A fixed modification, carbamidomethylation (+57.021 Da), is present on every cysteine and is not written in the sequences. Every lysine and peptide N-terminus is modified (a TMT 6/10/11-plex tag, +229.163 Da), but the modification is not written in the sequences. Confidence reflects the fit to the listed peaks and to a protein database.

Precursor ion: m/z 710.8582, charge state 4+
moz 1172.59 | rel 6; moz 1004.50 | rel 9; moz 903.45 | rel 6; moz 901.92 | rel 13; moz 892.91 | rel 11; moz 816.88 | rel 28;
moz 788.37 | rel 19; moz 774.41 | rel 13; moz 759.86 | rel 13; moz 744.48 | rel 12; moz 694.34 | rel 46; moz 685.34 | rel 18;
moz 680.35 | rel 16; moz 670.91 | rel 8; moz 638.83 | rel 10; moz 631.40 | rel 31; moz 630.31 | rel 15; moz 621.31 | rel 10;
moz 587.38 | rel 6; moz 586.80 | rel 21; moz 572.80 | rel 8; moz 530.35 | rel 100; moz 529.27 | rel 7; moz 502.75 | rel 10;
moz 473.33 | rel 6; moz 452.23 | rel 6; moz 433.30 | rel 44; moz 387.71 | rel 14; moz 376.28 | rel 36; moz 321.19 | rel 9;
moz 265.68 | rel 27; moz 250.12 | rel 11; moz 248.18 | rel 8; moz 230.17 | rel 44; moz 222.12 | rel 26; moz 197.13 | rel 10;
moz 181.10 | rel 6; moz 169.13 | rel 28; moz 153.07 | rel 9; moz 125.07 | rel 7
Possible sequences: {"SRWDETPASQMGGST(+79.97)PVLTPGK": "strong", "SRWDETPASQMGGS(+79.97)TPVLTPGK": "very weak"}
The fragments leave the site open.
Theoretical neutral mass: 2839.3981 Da | Mass error: +2.0 ppm | Matched intensity: 81% | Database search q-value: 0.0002 | Source protein: Splicing factor 3B subunit 1 (SF3B1, O75533) | Protein positions: 336-357
Fragment assignments, assuming the first:
  169.13 int PV-CO
  197.13 int PV
  230.17 tag ion
  265.68 y3(2+)
  321.19 b3-H2O(2+)
  376.28 y1
  387.71 b4(2+)
  433.30 y2
  452.23 b5(2+)
  502.75 b6(2+)
  530.35 y3
  586.80 b8(2+)
  621.31 b9-H2O(2+)
  630.31 b9(2+)
  631.40 y4
  685.34 b10-H2O(2+)
  694.34 b10(2+)
  744.48 y5
  759.86 b11(2+)
  774.41 b4
  788.37 b12(2+)
  816.88 b13(2+)
  901.92 b15-H3PO4(2+)
  903.45 b5
  1004.50 b6
  1172.59 b8

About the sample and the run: Derived from Homo sapiens. Sample conditions: strain: HuCCT1; material: biliary tract cancer cells; extract: IMAC phosphopeptide enrichment. Digestion: trypsin. The mass spectrometer was Q Exactive.